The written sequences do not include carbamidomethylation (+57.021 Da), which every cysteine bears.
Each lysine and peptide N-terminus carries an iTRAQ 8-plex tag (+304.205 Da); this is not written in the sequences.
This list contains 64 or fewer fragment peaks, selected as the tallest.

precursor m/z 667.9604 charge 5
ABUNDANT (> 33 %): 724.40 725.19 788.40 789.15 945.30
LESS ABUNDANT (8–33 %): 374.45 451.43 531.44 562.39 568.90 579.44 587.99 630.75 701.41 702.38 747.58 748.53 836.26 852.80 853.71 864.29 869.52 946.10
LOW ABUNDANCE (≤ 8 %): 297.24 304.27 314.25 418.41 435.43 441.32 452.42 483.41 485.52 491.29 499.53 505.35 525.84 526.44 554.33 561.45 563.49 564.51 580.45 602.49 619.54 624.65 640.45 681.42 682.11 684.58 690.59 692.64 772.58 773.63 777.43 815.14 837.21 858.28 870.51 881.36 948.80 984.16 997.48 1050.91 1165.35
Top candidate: LLIEM[Oxidation]EQRLEQGQPIDDLM[Oxidation]PAQK
Estimated probability: 99%
Other candidates: none
PTMs: oxidation on M5 and oxidation on M19
Molecular formula: C130[13C]14H243N37[15N]2O46S2
Calculated monoisotopic mass: 3334.7726 Da
Share of listed intensity explained: 45%
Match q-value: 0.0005
What each peak is: 451.43 y1, 579.44 y2, 747.58 y4, 374.45 y4++, 788.40 y11++, 418.41 b1, 531.44 b2, 852.80 b11++, 945.30 b13++, 1165.35 b17++, 561.45 y2-H2O, 724.40 b9++ or y10++, 452.42 y1 M+1, 580.45 y2 M+1, 748.53 y4 M+1

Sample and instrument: This one is from Rattus rattus. Recorded for this sample: material: INS-1E insulinoma cells; strain: INS-1E. Peptides were produced with trypsin as the protease. Acquisition: CID on LTQ Orbitrap Velos. Fragment tolerance: 0.5 m/z.